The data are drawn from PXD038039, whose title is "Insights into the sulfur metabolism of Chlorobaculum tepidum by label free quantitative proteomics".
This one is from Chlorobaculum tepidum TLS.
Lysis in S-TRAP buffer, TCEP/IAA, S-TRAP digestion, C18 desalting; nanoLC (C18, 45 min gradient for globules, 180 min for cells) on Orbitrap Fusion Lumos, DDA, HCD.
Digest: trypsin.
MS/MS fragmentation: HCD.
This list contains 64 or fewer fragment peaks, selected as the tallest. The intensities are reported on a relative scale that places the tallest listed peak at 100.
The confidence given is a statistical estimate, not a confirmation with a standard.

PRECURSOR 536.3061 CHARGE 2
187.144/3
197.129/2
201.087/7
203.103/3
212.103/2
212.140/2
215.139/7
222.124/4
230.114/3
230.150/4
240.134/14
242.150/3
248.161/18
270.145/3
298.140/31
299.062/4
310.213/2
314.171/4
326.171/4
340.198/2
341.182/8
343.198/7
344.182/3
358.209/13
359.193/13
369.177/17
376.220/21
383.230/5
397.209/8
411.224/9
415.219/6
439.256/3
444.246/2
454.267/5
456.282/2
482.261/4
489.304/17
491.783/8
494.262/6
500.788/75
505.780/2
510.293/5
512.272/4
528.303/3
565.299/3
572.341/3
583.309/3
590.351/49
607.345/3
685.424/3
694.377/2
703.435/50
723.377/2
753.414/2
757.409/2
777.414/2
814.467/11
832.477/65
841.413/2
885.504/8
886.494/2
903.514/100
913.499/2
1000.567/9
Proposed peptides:
  APAEITIQTK [99%]
Theoretical neutral mass: 1070.5972 Da; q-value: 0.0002; Protein: ATP-dependent RNA helicase DeaD (deaD-1, Q8KET5); Position in protein: 225-234; Measured neutral mass: 1070.598 Da
Fragment annotation:
187.144/3 internal-IT-CO
197.129/2 internal-IT-H2O
201.087/7 internal-AE
203.103/3 ?
212.103/2 internal-QT-H2O
212.140/2 a3
215.139/7 internal-IT
222.124/4 b3-H2O
230.114/3 internal-QT
230.150/4 y2-H2O
240.134/14 b3
242.150/3 internal-IQ
248.161/18 y2
270.145/3 ?
298.140/31 internal-PAE
299.062/4 ?
310.213/2 ?
314.171/4 internal-AEI
326.171/4 internal-EIT-H2O
340.198/2 ?
341.182/8 a4
343.198/7 internal-TIQ
344.182/3 internal-EIT
358.209/13 y3-H2O
359.193/13 y3-NH3
369.177/17 b4
376.220/21 y3
383.230/5 ?
397.209/8 ?
411.224/9 internal-PAEI
415.219/6 internal-AEIT
439.256/3 ?
444.246/2 internal-TIQT
454.267/5 a5
456.282/2 internal-ITIQ
482.261/4 b5
489.304/17 y4
491.783/8 y9-H2O^2+
494.262/6 ?
500.788/75 y9^2+
505.780/2 ?
510.293/5 ?
512.272/4 internal-PAEIT
528.303/3 ?
565.299/3 b6-H2O
572.341/3 y5-H2O
583.309/3 b6
590.351/49 y5
607.345/3 ?
685.424/3 y6-H2O
694.377/2 ?
703.435/50 y6
723.377/2 ?
753.414/2 ?
757.409/2 ?
777.414/2 ?
814.467/11 y7-H2O
832.477/65 y7
841.413/2 ?
885.504/8 y8-H2O
886.494/2 y8-NH3
903.514/100 y8
913.499/2 ?
1000.567/9 y9